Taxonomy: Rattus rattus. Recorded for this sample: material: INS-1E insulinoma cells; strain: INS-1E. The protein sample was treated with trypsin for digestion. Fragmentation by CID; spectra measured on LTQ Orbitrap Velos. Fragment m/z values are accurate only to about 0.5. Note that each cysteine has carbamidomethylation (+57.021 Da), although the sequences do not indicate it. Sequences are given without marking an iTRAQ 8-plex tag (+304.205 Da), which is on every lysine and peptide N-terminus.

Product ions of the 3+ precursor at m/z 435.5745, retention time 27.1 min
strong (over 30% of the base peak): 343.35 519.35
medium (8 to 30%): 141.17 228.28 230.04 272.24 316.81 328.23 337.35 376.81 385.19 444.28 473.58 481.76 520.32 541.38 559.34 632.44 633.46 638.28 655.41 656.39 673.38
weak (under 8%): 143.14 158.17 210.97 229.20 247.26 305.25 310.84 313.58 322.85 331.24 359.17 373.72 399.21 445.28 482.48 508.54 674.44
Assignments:
y2+ +PR: 272.24
y3+ +A: 343.35
y4+ +T: 444.28
y5+ +D: 559.34
y6+ +N: 673.38
y6++: 337.35
b2+ +DV: 519.35
b3+ +L: 632.44
b4++ +N: 373.72
b6++ +DT: 481.76
y1-NH3+: 158.17
y6-H2O+: 655.41
y6-H2O++: 328.23
y4+ 13C: 445.28
b2+ 13C: 520.32
y6-H2O+ 13C: 656.39
Best hit: DVLNDTAPR
Est. probability: 0.99
Elemental formula: C48[13C]7H93N16[15N]O19 | Theoretical neutral mass: 1303.7039 Da | Error: -1.7 ppm | Backbone bonds with an ion: 6 of 8 | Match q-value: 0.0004 | Precursor neutral mass: 1303.702 Da